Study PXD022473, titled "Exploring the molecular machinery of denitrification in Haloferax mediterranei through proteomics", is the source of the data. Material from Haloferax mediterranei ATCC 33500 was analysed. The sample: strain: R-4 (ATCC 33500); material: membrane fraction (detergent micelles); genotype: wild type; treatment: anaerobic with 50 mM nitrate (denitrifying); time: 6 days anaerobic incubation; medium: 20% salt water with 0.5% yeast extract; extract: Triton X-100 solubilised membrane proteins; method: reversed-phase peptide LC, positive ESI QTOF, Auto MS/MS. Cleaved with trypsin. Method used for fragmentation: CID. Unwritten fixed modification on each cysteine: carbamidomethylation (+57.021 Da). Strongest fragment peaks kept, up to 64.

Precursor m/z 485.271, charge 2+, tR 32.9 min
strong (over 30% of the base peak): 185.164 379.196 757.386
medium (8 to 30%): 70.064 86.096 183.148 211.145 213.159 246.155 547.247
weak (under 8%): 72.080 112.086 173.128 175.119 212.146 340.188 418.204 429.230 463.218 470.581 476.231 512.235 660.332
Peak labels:
70.06	imm P
72.08	imm V
86.10	imm L/I
112.09	imm R-NH3
175.12	y1
183.15	int. PI-CO
185.16	a2
211.15	int. PI
213.16	b2
246.16	y2
340.19	int. PIE
379.20	y7++
418.20	y4
512.24	int. PIEGD
547.25	y5
660.33	y6
757.39	y7
Top hit: IVPIEGDAR, secure
Modifications: none
Explained intensity: 97%
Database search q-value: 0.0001
Precursor neutral mass: 968.527 Da
Residues whose order the peaks leave open: I1-V2, G6-D7